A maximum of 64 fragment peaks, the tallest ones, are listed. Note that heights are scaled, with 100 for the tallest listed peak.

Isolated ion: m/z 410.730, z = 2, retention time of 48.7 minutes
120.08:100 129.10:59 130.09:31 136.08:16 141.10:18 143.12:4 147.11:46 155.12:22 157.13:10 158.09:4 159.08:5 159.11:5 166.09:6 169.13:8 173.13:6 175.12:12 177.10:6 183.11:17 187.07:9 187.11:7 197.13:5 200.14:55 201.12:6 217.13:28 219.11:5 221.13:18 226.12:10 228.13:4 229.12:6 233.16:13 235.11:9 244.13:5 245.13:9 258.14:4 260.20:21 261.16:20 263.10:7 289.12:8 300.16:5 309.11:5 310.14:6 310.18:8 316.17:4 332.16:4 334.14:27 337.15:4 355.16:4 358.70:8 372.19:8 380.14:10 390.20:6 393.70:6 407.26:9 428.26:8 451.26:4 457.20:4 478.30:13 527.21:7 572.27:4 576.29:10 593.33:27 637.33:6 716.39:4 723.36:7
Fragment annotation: 147.11: y1, 260.20: y2, 407.26: y3, 478.30: y4, 593.33: y5, 228.13: b2, 129.10: y1-H2O, 130.09: y1-NH3, 576.29: y5-NH3, 200.14: a2, 300.16: internal-IDA, 334.14: internal-DAF, 120.08: F immonium
Leading candidate: NIDAFIK
Posterior probability: 0.99
Modified residues: none
Molecular formula: C38H61N9O11
Calculated monoisotopic mass: 819.4491 Da
Matched intensity: 49%
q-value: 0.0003
Neutral mass: 819.445 Da
Stretches of unproven order: N1-I2

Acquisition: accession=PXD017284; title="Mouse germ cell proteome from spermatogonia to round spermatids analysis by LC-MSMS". The sample under study is from Mus musculus. Proteins were digested with trypsin. Acquisition: HCD on Q Exactive HF.